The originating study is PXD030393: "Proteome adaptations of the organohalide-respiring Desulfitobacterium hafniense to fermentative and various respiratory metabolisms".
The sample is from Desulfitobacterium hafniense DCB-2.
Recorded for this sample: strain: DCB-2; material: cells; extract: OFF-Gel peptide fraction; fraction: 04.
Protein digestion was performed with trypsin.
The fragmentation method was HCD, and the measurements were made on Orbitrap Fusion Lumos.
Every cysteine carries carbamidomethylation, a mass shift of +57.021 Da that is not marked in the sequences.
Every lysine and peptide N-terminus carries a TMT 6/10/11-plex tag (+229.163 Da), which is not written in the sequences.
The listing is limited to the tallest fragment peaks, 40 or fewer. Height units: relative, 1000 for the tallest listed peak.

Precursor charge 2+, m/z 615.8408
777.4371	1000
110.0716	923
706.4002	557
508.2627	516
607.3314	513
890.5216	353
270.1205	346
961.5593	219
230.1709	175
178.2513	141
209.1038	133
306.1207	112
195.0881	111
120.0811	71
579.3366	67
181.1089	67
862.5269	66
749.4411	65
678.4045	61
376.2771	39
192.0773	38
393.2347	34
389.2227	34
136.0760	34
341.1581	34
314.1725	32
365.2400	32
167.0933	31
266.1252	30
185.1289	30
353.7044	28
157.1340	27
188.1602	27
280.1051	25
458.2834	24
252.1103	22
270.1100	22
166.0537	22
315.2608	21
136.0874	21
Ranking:
  YDVVALAHGG - secure, 99%
PTMs: only the fixed ones
Calculated monoisotopic mass: 1229.6607 Da
From protein: Small ribosomal subunit protein uS9 (rpsI, B8FW05)
Protein positions: 62-71
Organism: Desulfitobacterium hafniense
Fragment ions: 270.1205 y3; 341.1581 y4; 393.2347 b1; 508.2627 b2; 607.3314 b3; 706.4002 b4; 777.4371 b5; 890.5216 b6; 961.5593 b7; 252.1103 y3-H2O; 365.2400 a1; 579.3366 a3; 678.4045 a4; 749.4411 a5; 862.5269 a6; 157.1340 int(AL-CO); 167.0933 int(HG-CO); 181.1089 int(AH-CO); 185.1289 int(AL); 195.0881 int(HG); 209.1038 int(AH); 266.1252 int(AHG); 314.1725 int(DVV); 110.0716 imm H; 136.0760 imm Y; 230.1709 tag ion